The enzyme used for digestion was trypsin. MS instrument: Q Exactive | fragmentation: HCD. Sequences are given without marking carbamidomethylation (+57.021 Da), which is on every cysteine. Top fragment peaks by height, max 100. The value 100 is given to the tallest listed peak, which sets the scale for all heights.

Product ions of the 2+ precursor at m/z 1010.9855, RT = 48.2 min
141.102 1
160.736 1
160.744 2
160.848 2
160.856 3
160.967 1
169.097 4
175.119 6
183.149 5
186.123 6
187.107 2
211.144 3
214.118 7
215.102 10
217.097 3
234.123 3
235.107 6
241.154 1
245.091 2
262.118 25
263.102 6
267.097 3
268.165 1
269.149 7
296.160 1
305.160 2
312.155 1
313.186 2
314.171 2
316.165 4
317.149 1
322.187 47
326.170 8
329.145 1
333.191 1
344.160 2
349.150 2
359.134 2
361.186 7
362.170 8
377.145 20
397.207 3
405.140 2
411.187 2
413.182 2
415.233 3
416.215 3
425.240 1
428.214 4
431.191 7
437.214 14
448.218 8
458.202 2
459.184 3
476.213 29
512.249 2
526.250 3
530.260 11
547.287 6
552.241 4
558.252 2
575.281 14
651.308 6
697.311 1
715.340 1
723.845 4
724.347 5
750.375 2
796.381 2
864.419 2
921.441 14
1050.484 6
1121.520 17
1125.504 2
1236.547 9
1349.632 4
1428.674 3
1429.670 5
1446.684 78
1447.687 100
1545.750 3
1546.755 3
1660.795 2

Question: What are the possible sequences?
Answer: VDFNVPLDAEGNVVDDFR
Confidence: 99%

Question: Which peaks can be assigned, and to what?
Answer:
175.119	y1 +R
322.187	y2 +F
437.214	y3 +D
552.241	y4 +D
651.308	y5 +V
750.375	y6 +V
864.419	y7 +N
921.441	y8 +G
1050.484	y9 +E
1121.520	y10 +A
1236.547	y11 +D
1349.632	y12 +L
1446.684	y13 +P
723.845	y13++
1545.750	y14 +V
215.102	b2 +VD
362.170	b3 +F
476.213	b4 +N
575.281	b5 +V
305.160	y2-NH3
1428.674	y13-H2O
1429.670	y13-NH3
344.160	b3-H2O
458.202	b4-H2O
459.184	b4-NH3
558.252	b5-NH3
187.107	a2
448.218	a4
547.287	a5
183.149	int. PL-CO
186.123	int. NV-CO
211.144	int. PL
214.118	int. NV
234.123	int. FN-CO
235.107	int. DF-CO
262.118	int. FN
263.102	int. DF
313.186	int. NVV
314.171	int. VVD
326.170	int. PLD
361.186	int. FNV
377.145	int. DFN
397.207	int. PLDA
425.240	int. VPLD
428.214	int. NVVD
526.250	int. PLDAE
724.347	y13++ M+1
1447.687	y13 M+1
1546.755	y14 M+1

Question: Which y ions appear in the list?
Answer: y1, y2, y3, y4, y5, y6, y7, y8, y9, y10, y11, y12, y13 and y14.

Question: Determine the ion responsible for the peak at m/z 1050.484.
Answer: What appears at m/z 1050.484 is y9, namely the last 9 residues (EGNVVDDFR), charge 1+.

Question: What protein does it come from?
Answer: Phosphoglycerate kinase (pgk, B5Y8I0, Coprothermobacter proteolyticus), residues 20 to 37.

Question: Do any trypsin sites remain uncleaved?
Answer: None present.